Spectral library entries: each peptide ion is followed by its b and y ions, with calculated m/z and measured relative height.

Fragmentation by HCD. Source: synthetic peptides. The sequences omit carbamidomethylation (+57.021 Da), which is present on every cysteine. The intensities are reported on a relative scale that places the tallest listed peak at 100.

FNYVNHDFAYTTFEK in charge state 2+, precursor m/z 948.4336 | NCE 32
147.113 24 y1
262.119 100 b2
276.155 25 y2
423.224 29 y3
425.182 54 b3
524.271 23 y4
625.319 23 y5
629.791 9 y10++
636.278 2 b10++
638.293 2 b5
686.801 15 b11++
686.812 15 y11++
736.346 7 y12++
775.352 9 b6
788.383 19 y6
817.878 16 y13++
859.420 12 y7
874.899 7 y14++
890.379 18 b7
1006.488 22 y8
1037.448 15 b8
1108.485 29 b9
1121.515 30 y9
1258.574 22 y10
1271.548 19 b10
1372.596 39 b11
1372.617 39 y11
1471.685 8 y12
1473.643 3 b12
1634.749 3 y13
1749.754 3 b14

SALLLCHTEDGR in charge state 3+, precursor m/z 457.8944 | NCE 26
159.076 34 b2
175.119 1 y1
232.140 30 y2
272.160 24 b3
347.167 3 y3
357.662 15 y6++
385.245 4 b4
437.677 41 y7++
476.210 6 y4
494.219 88 y8++
498.329 1 b5
550.761 100 y9++
577.258 18 y5
607.303 91 y10++
642.822 10 y11++
714.317 24 y6
874.347 16 y7
987.431 8 y8

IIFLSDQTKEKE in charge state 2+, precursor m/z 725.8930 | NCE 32
148.060 4 y1
227.175 85 b2
276.155 13 y2
374.244 51 b3
405.198 6 y3
439.217 1 y7++
482.733 9 y8++
487.328 3 b4
533.293 15 y4
539.275 16 y9++
574.360 2 b5
612.809 45 y10++
634.341 13 y5
669.351 15 y11++
762.399 13 y6
877.426 21 y7
964.458 100 y8
1077.542 65 y9
1175.631 5 b10
1224.611 94 y10
1337.695 6 y11

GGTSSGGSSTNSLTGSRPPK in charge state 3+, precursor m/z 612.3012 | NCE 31
115.050 3 b2
147.113 5 y1
216.098 17 b3
244.166 4 y2
303.130 3 b4
341.218 14 y3
371.714 10 y7++
390.162 4 b5
428.256 3 y8++
497.319 2 y4
528.793 4 y10++
579.317 6 y11++
584.352 3 y5
622.833 11 y12++
641.373 26 y6
666.349 12 y13++
694.860 31 y14++
723.371 91 y15++
742.421 49 y7
766.887 100 y16++
810.403 64 y17++
855.505 10 y8
942.537 6 y9
1056.580 5 y10

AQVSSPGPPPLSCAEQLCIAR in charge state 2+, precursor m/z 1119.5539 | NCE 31
175.119 6 y1
200.103 31 b2
299.171 9 b3
359.240 5 y3
632.355 6 y5
757.876 40 y13++
806.403 100 y14++
834.913 18 y15++
883.440 100 y16++
926.956 8 y17++
1120.524 8 y9
1207.556 21 y10
1417.693 20 y12
1514.745 39 y13
1611.798 23 y14
1668.820 8 y15
1765.872 25 y16

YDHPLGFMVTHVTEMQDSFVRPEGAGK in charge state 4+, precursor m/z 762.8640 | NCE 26
147.113 21 y1
332.193 7 y4
416.156 64 b3
524.283 23 y10++
629.972 20 y17+++
645.826 6 y12++
649.803 26 b11++
663.655 14 y18+++
683.315 10 b6
696.677 9 y19+++
699.337 27 b12++
711.346 10 y13++
714.389 17 y7
740.358 19 y20+++
775.867 9 y14++
808.388 13 y22+++
826.391 53 y15++
830.383 8 b7
846.082 11 y23+++
875.925 31 y16++
878.433 100 y24+++
944.455 19 y17++
1044.513 15 y19++
1161.540 11 b10

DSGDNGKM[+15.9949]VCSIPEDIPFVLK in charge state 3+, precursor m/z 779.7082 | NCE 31
147.113 8 y1
203.066 7 b2
260.088 1 b3
260.197 7 y2
359.265 4 y3
375.115 5 b4
411.158 9 b8++
460.693 8 b9++
489.158 3 b5
529.300 74 y9++
540.708 4 b10++
546.179 3 b6
584.224 4 b11++
585.842 1 y10++
603.386 54 y5
640.766 1 b12++
674.274 6 b7
716.471 13 y6
821.309 14 b8
831.497 17 y7
920.378 15 b9
960.540 10 y8
1057.593 100 y9
1080.408 3 b10
1167.441 9 b11
1170.677 1 y10
1257.709 3 y11
1280.525 6 b12

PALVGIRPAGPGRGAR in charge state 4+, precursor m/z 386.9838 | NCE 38
169.097 41 b2
175.119 100 y1
303.178 12 y3
371.209 12 y8++
388.895 14 y12+++
419.736 56 y9++
421.918 43 y13+++
459.613 53 y14+++
483.292 56 y15+++
554.328 15 y11++
582.839 19 y12++
632.373 18 y13++
838.464 11 y9

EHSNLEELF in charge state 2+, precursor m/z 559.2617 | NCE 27
166.086 59 y1
267.109 3 b2
279.170 20 y2
355.659 5 b6++
420.180 10 b7++
468.184 3 b4
581.268 15 b5
710.310 22 b6
839.353 100 b7
952.437 44 b8

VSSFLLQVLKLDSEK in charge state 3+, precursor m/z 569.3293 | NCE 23
147.113 1 y1
187.108 24 b2
274.140 1 b3
276.155 1 y2
296.153 1 y5++
360.200 1 y6++
363.187 2 y3
416.742 1 y7++
421.208 1 b4
466.277 1 y8++
478.214 1 y4
530.306 4 y9++
534.292 1 b5
586.848 12 y10++
591.298 1 y5
643.390 21 y11++
716.924 17 y12++
719.393 1 y6
760.440 100 y13++
775.435 1 b7
803.956 63 y14++
832.477 1 y7
874.503 1 b8
931.546 1 y8
987.587 1 b9
1059.604 1 y9
1172.688 1 y10

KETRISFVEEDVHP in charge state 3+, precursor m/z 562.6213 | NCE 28
116.071 100 y1
352.198 18 y3
481.277 17 b8++
545.798 8 b9++
667.833 66 b11++
714.859 14 y12++
717.367 33 b12++
725.310 9 y6
779.381 26 y13++
785.897 21 b13++

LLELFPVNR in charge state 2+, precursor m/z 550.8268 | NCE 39
175.119 20 y1
227.175 56 b2
289.162 6 y2
316.679 2 y5++
356.218 25 b3
388.230 6 y3
485.283 100 y4
632.352 62 y5
745.436 48 y6
874.478 66 y7
987.562 9 y8

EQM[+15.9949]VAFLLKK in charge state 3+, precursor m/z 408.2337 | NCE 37
147.113 52 y1
194.650 5 y3++
251.192 8 y4++
258.108 22 b2
275.208 100 y2
324.726 12 y5++
360.244 8 y6++
388.292 78 y3
405.144 24 b3
409.779 4 y7++
501.376 60 y4
504.212 8 b4
575.249 6 b5
648.444 39 y5
719.481 28 y6
818.550 4 y7